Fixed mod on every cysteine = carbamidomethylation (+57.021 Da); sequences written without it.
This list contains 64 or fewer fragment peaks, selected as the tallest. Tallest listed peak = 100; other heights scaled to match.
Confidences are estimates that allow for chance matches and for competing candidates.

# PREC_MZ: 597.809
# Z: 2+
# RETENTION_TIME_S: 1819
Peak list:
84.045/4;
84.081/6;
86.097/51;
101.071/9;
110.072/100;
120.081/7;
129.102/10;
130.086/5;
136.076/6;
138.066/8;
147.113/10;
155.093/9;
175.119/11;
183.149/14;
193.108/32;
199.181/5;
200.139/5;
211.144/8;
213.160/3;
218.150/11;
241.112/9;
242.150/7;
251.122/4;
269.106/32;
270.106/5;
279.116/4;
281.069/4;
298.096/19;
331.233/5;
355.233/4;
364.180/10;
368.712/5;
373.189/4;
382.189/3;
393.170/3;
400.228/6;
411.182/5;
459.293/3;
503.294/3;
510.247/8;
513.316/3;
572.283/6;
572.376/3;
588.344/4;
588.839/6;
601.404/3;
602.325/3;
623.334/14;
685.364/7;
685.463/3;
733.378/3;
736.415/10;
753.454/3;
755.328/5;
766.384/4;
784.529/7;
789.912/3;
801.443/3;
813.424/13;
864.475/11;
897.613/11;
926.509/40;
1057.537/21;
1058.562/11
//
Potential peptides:
#1 HMLQISYFR [99%]
Modified residues: none | Formula: C55H83N15O13S | Explained intensity: 56% | Protein match: Endothelial protein C receptor (PROCR, Q9UNN8) | Residues: 29-37 | Observed mass: 1193.603 Da | Order not shown by the fragments: S6-F8
Peak labels: 175.12 is y1 | 572.28 is y4 | 685.36 is y5 | 813.42 is y6 | 926.51 is y7 | 1057.54 is y8 | 269.11 is b2 | 382.19 is b3 | 510.25 is b4 | 623.33 is b5 | 364.18 is b3-H2O | 241.11 is a2 | 242.15 is int LQ | 355.23 is int LQI | 373.19 is int MLQ | 84.05 is imm. Q-NH3 | 86.10 is imm. L/I | 101.07 is imm. Q | 110.07 is imm. H | 120.08 is imm. F | 136.08 is imm. Y
Probable second peptide in the scan: HCIVLLQIAK/2 at m/z 597.85, with 147.11 is y1 | 218.15 is y2 | 298.10 is b2 | 331.23 is y3 | 411.18 is b3 | 459.29 is y4 | 572.38 is y5 | 685.46 is y6 | 736.42 is b6 | 784.53 is y7 | 864.48 is b7 | 897.61 is y8

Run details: Organism(s): Homo sapiens. Cells lysed in 8 M urea, 50 mM NH4HCO3 and 5 mM IAA; sequential Lys-C/trypsin in-solution digestion; C18 Sep-Pak cleanup; 24 fractions; LC-MS/MS on Q Exactive; Mascot search against Swiss-Prot. The sample: run type: fraction series; strain: MHCC97H; material: cells; health: hepatocellular carcinoma; method: Q Exactive, data-dependent LC-MS/MS; fraction: fraction 16. Fragmentation type: HCD.